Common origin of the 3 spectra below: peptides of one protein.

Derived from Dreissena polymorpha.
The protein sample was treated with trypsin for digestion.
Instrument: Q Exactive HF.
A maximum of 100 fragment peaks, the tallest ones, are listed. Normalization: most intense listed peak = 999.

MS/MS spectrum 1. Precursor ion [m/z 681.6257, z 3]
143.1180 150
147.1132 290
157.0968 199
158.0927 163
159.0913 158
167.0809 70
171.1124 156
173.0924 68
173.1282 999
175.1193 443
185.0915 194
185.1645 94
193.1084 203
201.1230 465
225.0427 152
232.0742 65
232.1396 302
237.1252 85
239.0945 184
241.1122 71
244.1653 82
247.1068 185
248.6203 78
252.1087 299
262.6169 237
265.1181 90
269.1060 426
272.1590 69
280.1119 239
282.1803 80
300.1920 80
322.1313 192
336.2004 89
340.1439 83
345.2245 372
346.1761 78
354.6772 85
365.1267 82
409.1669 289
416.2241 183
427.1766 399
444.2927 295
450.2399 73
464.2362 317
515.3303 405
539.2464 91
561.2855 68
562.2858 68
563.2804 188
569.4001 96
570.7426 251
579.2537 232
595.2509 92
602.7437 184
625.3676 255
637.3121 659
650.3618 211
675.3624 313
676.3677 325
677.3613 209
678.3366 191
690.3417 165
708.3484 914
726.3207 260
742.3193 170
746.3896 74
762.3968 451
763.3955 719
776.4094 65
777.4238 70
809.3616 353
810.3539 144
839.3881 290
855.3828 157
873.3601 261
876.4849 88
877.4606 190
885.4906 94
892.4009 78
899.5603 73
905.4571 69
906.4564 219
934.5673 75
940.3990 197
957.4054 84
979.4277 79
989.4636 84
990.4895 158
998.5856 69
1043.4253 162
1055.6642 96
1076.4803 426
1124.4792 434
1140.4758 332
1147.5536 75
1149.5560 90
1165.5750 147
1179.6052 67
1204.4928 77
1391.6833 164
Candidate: HMASPLAMPSM[+15.9949]M[+15.9949]FDSMAR
Probability correct: 95%
Ions assigned: 175.12 is y1 | 579.25 is y5 | 726.32 is y6 | 873.36 is y7 | 1204.49 is y10 | 602.74 is y10(2+) | 269.11 is b2 | 340.14 is b3 | 427.18 is b4 | 262.62 is b5(2+) | 637.31 is b6 | 708.35 is b7 | 354.68 is b7(2+) | 839.39 is b8 | 158.09 is y1-NH3 | 809.36 is y7-CH4SO | 1043.43 is y9-CH4SO | 1140.48 is y10-CH4SO | 570.74 is y10-CH4SO(2+) | 322.13 is b3-H2O | 409.17 is b4-H2O | 690.34 is b7-H2O | 241.11 is a2 | 282.18 is int. PLA

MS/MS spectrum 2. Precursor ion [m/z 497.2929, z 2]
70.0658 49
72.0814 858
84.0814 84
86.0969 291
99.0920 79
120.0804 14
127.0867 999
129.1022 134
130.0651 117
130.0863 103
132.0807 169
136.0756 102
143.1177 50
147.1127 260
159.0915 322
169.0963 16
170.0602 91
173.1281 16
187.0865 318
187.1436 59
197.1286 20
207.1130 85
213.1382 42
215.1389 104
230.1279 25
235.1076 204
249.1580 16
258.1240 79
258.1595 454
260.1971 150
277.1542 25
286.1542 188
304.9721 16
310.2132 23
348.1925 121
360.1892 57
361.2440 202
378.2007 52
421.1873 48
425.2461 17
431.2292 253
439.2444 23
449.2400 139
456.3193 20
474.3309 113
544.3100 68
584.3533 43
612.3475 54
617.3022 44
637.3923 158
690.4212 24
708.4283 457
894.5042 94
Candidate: VWAYLTIK
Probability correct: 99%
Ions assigned: 147.11 is y1 | 260.20 is y2 | 361.24 is y3 | 474.33 is y4 | 637.39 is y5 | 708.43 is y6 | 894.50 is y7 | 286.15 is b2 | 129.10 is y1-H2O | 130.09 is y1-NH3 | 456.32 is y4-H2O | 690.42 is y6-H2O | 439.24 is y7-NH3(2+) | 258.16 is a2 | 187.14 is int. LT-CO | 197.13 is int. LT-H2O | 207.11 is int. AY-CO | 215.14 is int. LT | 230.13 is int. WA-CO | 235.11 is int. AY | 249.16 is int. YL-CO | 258.12 is int. WA | 277.15 is int. YL | 348.19 is int. AYL | 360.19 is int. YLT-H2O | 378.20 is int. YLT | 421.19 is int. WAY | 449.24 is int. AYLT | 72.08 is imm V | 84.08 is imm K-NH3 | 86.10 is imm L/I | 136.08 is imm Y | 159.09 is imm W

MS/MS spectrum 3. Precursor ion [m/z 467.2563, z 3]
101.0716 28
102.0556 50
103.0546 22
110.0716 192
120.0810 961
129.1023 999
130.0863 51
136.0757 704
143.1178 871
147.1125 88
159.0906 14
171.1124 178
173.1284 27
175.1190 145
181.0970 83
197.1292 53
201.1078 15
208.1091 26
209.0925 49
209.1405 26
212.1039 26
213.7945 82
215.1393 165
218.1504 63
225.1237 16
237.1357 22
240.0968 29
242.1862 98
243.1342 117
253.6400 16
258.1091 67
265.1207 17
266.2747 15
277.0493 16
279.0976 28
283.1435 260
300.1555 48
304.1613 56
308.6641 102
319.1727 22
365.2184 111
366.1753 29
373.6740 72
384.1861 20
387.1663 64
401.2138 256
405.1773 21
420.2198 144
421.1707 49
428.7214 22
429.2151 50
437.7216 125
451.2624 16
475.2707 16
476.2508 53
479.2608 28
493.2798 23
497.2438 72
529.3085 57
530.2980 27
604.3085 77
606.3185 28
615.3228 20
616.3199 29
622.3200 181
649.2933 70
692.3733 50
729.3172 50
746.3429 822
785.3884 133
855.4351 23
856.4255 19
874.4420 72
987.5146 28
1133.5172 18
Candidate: GIELLKPNDTSGR
Probability correct: 99%
Ions assigned: 175.12 is y1 | 319.17 is y3 | 420.22 is y4 | 649.29 is y6 | 746.34 is y7 | 373.67 is y7(2+) | 874.44 is y8 | 437.72 is y8(2+) | 987.51 is y9 | 615.32 is y11(2+) | 171.11 is b2 | 300.16 is b3 | 729.32 is y7-NH3 | 856.43 is y8-H2O | 428.72 is y8-H2O(2+) | 606.32 is y11-H2O(2+) | 143.12 is a2 | 102.06 is imm E

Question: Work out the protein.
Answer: Uncharacterized protein (DPMN_117771, A0A9D4JPL9).

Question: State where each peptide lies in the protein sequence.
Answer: GIELLKPNDTSGR (359-371), VWAYLTIK (551-558), HMASPLAMPSMMFDSMAR (630-647).

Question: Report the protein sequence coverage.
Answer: Out of 884 residues, 39; that is 4%.